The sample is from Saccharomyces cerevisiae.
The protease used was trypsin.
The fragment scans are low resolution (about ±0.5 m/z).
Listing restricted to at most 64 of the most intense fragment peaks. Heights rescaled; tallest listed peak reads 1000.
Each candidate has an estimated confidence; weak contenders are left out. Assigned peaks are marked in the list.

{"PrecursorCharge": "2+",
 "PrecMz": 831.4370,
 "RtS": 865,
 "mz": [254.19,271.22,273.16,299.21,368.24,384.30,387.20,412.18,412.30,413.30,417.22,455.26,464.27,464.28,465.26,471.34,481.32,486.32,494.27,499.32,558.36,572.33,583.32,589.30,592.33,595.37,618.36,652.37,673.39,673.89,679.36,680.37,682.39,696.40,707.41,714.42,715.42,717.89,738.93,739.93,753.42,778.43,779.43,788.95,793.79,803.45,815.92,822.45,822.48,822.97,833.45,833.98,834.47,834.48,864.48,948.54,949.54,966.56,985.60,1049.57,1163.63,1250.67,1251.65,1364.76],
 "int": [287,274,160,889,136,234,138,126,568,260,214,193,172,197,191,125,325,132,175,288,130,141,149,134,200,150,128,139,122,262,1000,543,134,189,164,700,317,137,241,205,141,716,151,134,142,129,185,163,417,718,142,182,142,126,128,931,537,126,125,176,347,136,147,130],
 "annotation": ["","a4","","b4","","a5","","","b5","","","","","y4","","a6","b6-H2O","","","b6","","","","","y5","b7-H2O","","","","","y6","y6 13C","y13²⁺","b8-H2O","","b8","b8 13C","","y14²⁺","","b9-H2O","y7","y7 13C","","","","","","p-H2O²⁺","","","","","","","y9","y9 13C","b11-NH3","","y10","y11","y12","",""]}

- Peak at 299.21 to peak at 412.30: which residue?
  Taking the difference yields 113.09, in agreement with leucine or isoleucine (L/I), residue mass 113.08.

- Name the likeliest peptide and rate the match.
  GGAIISNTGLVSQDTTK
Reliability: near certain, 99%

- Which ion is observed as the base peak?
  The annotation at m/z 679.36 is y6, which stands for the last 6 residues (SQDTTK), charge 1+.

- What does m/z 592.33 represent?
  m/z 592.33 is labelled y5, which refers to the last 5 residues (QDTTK), charge 1+.

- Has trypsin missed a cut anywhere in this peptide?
  It has none.